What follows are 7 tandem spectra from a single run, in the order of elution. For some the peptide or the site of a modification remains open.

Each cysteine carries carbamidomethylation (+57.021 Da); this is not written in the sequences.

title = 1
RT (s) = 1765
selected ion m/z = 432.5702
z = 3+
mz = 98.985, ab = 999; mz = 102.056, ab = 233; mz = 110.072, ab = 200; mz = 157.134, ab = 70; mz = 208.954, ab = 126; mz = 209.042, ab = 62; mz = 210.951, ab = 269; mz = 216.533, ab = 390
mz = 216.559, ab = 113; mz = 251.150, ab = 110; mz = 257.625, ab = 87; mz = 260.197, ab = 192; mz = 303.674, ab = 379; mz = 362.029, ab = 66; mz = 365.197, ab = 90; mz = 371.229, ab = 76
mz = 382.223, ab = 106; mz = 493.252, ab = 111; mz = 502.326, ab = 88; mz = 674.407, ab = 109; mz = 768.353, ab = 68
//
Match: HLNQETAIEIK [0.99]
Stretches of unproven order: H1-L2, T6-A7, I8-E9, I10-K11
Fragment annotation: y2 = 260.197, y4 = 502.326, y6 = 674.407, b2 = 251.150, b3 = 365.197, b4 = 493.252, y3-18 = 371.229, E immonium = 102.056, H immonium = 110.072

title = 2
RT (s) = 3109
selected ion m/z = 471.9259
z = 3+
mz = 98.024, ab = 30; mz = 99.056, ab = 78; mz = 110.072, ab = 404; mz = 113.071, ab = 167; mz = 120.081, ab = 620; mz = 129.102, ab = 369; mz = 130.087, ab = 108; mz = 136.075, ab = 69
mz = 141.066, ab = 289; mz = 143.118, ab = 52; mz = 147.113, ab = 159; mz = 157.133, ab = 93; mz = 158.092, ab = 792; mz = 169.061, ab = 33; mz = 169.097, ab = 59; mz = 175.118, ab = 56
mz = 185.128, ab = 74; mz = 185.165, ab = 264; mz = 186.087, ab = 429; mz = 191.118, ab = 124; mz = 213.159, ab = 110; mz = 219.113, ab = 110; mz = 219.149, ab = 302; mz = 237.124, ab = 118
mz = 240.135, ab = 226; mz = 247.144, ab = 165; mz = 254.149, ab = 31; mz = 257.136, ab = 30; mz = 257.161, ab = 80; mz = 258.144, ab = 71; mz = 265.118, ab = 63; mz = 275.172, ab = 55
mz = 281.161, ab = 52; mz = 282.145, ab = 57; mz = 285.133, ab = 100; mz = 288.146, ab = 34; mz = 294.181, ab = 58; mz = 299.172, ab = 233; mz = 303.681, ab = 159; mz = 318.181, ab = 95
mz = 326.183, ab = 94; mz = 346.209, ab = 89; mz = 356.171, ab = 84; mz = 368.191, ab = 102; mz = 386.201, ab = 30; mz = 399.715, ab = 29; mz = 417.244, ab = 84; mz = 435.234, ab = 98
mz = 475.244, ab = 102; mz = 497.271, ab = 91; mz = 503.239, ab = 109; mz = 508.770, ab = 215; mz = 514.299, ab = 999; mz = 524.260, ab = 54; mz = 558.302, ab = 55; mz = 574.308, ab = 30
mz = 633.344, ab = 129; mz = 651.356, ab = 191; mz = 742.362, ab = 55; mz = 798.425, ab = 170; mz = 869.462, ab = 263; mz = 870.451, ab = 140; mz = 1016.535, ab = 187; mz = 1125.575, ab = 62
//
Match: NAIVFAFHPAAQK [0.99]
Stretches of unproven order: N1-A2
Fragment annotation: y1 = 147.113, y2 = 275.172, y3 = 346.209, y4 = 417.244, y5 = 514.299, y6 = 651.356, y6^2 = 326.183, y7 = 798.425, y7^2 = 399.715, y8 = 869.462, y8^2 = 435.234, y9 = 1016.535, y9^2 = 508.770, y10^2 = 558.302, b2 = 186.087, b3 = 299.172, y1-18 = 129.102, y1-17 = 130.087, y2-18 = 257.161, y2-17 = 258.144, y5-17 = 497.271, b2-17 = 169.061, b3-18 = 281.161, b3-17 = 282.145, a2 = 158.092, internal AI-28 = 157.133, internal PA = 169.097, internal AI = 185.128, internal IV-28 = 185.165, internal FA-28 = 191.118, internal IV = 213.159, internal FA = 219.113, internal VF-28 = 219.149, internal PAA = 240.135, internal VF = 247.144, internal FH = 285.133, internal VFA = 318.181, internal AFH = 356.171, internal PAAQ = 368.191, internal FAFH = 503.239, H immonium = 110.072, F immonium = 120.081

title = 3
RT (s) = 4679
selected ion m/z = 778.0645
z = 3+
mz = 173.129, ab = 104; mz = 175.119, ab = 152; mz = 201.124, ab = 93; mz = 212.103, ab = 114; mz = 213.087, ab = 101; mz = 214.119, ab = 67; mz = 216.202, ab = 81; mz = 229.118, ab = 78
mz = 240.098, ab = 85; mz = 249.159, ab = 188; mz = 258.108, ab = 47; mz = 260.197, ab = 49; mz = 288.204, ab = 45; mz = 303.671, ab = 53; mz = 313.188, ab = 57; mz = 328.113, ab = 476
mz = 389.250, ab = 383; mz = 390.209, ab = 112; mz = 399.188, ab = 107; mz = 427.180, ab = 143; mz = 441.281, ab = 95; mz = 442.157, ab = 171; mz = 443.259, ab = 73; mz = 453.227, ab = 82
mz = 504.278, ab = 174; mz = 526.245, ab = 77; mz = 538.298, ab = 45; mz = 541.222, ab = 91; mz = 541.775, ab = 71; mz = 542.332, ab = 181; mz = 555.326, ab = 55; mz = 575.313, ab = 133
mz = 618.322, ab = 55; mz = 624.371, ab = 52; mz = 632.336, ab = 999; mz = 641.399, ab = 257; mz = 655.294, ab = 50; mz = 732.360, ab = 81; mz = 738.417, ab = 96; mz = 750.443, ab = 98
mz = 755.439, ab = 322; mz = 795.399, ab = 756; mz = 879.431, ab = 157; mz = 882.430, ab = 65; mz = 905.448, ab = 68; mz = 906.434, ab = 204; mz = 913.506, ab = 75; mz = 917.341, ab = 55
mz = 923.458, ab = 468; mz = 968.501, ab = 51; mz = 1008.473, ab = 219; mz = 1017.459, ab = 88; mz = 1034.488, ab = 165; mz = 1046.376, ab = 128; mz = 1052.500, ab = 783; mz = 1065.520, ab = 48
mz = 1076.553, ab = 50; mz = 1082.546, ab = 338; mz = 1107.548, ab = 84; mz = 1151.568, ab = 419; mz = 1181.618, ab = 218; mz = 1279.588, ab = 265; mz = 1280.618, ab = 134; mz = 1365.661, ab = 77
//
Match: SLKNVVNPDDVVEQYGADTLR [0.99]
Stretches of unproven order: S1-L2, K3-N4, P8-D9
Fragment annotation: y1 = 175.119, y2 = 288.204, y3 = 389.250, y4 = 504.278, y5 = 575.313, y6 = 632.336, y7 = 795.399, y8 = 923.458, y9 = 1052.500, y10 = 1151.568, y12 = 1365.661, b2 = 201.124, b4 = 443.259, b5 = 542.332, b6 = 641.399, b7 = 755.439, b10 = 1082.546, b10^2 = 541.775, b11 = 1181.618, b16^2 = 879.431, y8-18 = 905.448, y8-17 = 906.434, y8-18^2 = 453.227, y9-18 = 1034.488, b6-17 = 624.371, b7-17 = 738.417, b10-17 = 1065.520, a2 = 173.129, internal NP = 212.103, internal PD = 213.087, internal NV = 214.119, internal VE = 229.118, internal EQ-18 = 240.098, internal EQ = 258.108, internal NVV = 313.188, internal PDD = 328.113, internal PDDV = 427.180, internal KNVV = 441.281, internal NPDD = 442.157, internal PDDVVE = 655.294

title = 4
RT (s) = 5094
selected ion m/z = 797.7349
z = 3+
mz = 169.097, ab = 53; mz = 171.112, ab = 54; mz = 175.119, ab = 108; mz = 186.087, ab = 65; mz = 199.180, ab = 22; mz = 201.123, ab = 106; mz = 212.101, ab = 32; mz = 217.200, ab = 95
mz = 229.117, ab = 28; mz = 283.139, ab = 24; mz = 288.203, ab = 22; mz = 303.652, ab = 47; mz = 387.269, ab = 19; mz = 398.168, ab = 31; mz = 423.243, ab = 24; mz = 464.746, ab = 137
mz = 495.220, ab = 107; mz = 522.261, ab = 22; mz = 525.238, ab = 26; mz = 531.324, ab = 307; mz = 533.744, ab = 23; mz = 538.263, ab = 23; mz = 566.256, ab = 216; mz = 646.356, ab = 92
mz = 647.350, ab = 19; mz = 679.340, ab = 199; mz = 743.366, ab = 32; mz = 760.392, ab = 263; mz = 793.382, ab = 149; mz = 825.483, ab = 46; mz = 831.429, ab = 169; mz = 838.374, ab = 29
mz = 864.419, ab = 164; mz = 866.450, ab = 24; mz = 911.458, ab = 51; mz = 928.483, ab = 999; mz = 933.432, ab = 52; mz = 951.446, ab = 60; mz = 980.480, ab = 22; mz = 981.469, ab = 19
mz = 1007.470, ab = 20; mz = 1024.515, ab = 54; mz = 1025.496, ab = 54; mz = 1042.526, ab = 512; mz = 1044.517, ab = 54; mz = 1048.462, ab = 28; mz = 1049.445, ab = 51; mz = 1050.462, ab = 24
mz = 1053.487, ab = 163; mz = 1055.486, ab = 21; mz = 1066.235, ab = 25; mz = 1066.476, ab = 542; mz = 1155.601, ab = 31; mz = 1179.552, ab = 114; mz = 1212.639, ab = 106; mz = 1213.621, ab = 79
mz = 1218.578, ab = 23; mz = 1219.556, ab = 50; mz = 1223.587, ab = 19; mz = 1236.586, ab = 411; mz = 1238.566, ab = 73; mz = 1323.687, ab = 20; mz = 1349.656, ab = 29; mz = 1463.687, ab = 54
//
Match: DIEHAINASDIGINPANDGSVIR [0.99]
Stretches of unproven order: D1-I2, E3-H4, G19-S20
Fragment annotation: y1 = 175.119, y2 = 288.203, y3 = 387.269, y5 = 531.324, y6 = 646.356, y7 = 760.392, y8 = 831.429, y9 = 928.483, y9^2 = 464.746, y10 = 1042.526, y11 = 1155.601, y12 = 1212.639, b2 = 229.117, b4 = 495.220, b5 = 566.256, b6 = 679.340, b7 = 793.382, b8 = 864.419, b9 = 951.446, b10 = 1066.476, b10^2 = 533.744, b11 = 1179.552, b12 = 1236.586, b13 = 1349.656, y7-17 = 743.366, y9-17 = 911.458, y10-18 = 1024.515, y10-17 = 1025.496, b9-18 = 933.432, b10-18 = 1048.462, b10-17 = 1049.445, b12-18 = 1218.578, b12-17 = 1219.556, a2 = 201.123, a5 = 538.263, internal PA = 169.097, internal IG = 171.112, internal NA = 186.087, internal NP = 212.101, internal NPA = 283.139, internal PAND = 398.168

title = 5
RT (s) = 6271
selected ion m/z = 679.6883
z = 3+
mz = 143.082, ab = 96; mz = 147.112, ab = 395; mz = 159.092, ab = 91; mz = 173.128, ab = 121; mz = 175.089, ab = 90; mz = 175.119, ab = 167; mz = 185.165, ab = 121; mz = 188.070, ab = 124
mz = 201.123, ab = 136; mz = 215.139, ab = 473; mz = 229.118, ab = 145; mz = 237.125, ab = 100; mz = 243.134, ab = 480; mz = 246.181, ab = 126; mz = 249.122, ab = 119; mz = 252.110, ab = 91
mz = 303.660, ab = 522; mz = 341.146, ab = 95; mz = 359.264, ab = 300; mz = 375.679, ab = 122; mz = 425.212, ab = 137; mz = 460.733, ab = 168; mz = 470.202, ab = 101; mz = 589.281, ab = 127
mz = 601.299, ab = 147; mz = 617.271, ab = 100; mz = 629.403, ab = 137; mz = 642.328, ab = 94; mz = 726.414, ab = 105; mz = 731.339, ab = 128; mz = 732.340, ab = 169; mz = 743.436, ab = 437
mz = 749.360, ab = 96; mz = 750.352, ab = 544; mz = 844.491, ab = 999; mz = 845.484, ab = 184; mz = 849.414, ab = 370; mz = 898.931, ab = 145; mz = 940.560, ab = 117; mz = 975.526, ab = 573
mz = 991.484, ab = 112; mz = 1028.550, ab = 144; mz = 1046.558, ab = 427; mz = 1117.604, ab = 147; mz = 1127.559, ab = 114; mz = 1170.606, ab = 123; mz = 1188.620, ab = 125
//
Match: IEAGTFMVAAAMTNGNVLVK [0.99]
Stretches of unproven order: I1-E2, A3-M7, G15-V17
Fragment annotation: y1 = 147.112, y2 = 246.181, y3 = 359.264, y6 = 629.403, y7 = 743.436, y8 = 844.491, y9 = 975.526, y10 = 1046.558, y11 = 1117.604, y12 = 1188.620, b2 = 243.134, b7 = 750.352, b8 = 849.414, b10 = 991.484, y7-17 = 726.414, y10-18 = 1028.550, b6-18 = 601.299, b7-18 = 732.340, a2 = 215.139, internal AA = 143.082, internal TF = 249.122

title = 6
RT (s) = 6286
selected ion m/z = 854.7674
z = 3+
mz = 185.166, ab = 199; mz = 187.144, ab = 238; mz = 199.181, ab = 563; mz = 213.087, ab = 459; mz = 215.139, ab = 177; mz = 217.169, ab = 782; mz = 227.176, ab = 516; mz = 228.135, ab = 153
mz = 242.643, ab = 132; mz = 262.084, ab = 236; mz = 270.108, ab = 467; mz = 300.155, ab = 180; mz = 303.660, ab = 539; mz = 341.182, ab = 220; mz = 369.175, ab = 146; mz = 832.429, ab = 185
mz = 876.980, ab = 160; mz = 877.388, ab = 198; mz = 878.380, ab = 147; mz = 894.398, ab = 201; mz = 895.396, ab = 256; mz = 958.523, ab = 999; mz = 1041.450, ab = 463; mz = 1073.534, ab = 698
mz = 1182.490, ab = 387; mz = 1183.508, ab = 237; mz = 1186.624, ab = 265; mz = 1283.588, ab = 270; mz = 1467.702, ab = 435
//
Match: NM(+15.99)VGTFTQPDGVLIDPDTLNTLGK [0.60]
Fragment annotation: y9 = 958.523, y10 = 1073.534, y11 = 1186.624, b2 = 262.084, b8 = 895.396, b8-18 = 877.388, internal PDG = 270.108, internal PDGV = 369.175

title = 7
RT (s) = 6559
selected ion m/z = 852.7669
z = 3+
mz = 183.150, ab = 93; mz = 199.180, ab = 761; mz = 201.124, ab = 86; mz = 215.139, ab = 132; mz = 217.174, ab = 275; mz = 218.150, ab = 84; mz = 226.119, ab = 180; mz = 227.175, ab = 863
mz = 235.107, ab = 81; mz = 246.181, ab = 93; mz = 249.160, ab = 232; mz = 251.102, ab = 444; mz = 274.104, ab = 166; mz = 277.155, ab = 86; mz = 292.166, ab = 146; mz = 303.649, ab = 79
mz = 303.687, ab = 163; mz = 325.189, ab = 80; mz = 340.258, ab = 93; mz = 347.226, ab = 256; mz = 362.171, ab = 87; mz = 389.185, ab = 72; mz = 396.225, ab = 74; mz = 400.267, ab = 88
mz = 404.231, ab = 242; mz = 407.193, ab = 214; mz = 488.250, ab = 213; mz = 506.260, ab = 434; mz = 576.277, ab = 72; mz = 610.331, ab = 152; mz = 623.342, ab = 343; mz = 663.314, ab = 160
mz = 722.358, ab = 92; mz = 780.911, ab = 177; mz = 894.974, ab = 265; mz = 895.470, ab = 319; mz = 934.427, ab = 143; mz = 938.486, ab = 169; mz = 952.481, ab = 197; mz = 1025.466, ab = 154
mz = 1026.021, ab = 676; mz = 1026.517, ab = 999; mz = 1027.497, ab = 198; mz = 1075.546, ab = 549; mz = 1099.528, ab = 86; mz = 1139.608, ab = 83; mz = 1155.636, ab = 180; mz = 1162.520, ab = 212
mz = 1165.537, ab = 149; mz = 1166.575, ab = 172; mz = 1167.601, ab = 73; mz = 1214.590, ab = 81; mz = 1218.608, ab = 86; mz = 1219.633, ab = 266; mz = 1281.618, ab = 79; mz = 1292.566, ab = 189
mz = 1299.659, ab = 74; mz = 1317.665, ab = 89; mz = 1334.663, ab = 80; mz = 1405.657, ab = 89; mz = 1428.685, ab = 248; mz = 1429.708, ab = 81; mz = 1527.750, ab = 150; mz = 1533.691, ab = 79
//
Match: DYKVFDVEPIRDEVLDFETVK [0.90]
Stretches of unproven order: D1-Y2, V7-E8, P9-D16, F17-E18, V20-K21
Fragment annotation: y2 = 246.181, y3 = 347.226, y5 = 623.342, y13^2 = 780.911, y15^2 = 894.974, y16^2 = 952.481, y17^2 = 1026.021, y18^2 = 1075.546, y19^2 = 1139.608, b3 = 407.193, b4 = 506.260, b3-18 = 389.185, b4-18 = 488.250, a2 = 251.102, internal VFD = 362.171, y15^2 13C = 895.470, y17^2 13C = 1026.517

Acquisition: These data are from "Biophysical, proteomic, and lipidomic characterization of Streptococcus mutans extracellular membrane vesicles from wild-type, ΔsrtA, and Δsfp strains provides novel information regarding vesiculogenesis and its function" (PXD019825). Source organism: Streptococcus mutans serotype C. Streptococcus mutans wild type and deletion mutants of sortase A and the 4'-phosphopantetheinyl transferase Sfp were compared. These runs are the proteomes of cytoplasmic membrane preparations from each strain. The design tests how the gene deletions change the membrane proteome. Sample details: material: cytoplasmic membrane; medium: Terleckyj defined medium; genotype: wild type. The protease used was trypsin. Data acquired on Q Exactive HF.